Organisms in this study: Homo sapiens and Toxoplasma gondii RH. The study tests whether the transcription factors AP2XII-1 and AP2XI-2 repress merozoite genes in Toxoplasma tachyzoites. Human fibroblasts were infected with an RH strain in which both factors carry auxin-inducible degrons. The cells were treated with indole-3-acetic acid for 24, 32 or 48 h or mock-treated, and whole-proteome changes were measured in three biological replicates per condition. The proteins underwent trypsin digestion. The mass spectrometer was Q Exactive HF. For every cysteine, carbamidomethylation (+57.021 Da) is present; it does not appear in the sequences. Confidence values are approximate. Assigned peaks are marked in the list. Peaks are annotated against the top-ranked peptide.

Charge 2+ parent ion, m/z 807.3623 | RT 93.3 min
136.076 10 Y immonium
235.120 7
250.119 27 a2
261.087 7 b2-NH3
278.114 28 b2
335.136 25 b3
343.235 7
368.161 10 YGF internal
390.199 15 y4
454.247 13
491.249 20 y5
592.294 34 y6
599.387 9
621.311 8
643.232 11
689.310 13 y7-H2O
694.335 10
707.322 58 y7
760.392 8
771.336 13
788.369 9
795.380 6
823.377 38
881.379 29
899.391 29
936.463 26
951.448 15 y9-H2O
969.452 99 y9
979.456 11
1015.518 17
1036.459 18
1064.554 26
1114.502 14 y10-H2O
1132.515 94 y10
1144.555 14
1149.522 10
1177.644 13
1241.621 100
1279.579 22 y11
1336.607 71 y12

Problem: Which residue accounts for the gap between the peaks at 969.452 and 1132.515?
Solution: For a gap of 163.063, the match is tyrosine (Y), with residue mass 163.063.

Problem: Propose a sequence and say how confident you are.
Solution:
1. NYGFYYVDTTGEGK (almost certain, 99%)
Apparently also in the isolation window: IKPHLMSQELPEDWDKQPVK [z=3] - y3 343.24, y5 599.39, y8 1015.52, b9 1064.55, b10 1177.64, y10 1241.62